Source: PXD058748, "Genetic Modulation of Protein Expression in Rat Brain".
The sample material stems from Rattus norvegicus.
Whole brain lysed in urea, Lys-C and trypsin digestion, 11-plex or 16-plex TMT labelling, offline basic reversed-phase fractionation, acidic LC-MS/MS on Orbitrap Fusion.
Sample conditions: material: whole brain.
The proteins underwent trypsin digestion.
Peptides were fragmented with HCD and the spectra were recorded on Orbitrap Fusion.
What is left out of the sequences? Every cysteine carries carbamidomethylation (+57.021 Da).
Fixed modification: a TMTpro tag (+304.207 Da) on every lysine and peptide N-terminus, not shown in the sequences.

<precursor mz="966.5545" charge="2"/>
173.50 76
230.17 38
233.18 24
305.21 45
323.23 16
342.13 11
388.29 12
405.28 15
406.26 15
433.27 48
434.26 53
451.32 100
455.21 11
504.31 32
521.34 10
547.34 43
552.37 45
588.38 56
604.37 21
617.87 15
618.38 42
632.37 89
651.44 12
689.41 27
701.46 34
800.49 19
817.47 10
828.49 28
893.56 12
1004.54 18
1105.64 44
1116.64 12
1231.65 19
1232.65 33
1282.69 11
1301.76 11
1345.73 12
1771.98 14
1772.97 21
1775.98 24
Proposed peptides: {"ELAAQGELDLHK": "99%"}
Monoisotopic mass: 1931.0973 Da
Mass error: -1.5 ppm
Bond coverage: 8 of 11
Stretches of unproven order: G6-D9
Ions assigned:
305.21 intact tag
406.26 a1
434.26 b1
451.32 y1
547.34 b2
588.38 y2
618.38 b3
689.41 b4
701.46 y3
817.47 b5
1231.65 b9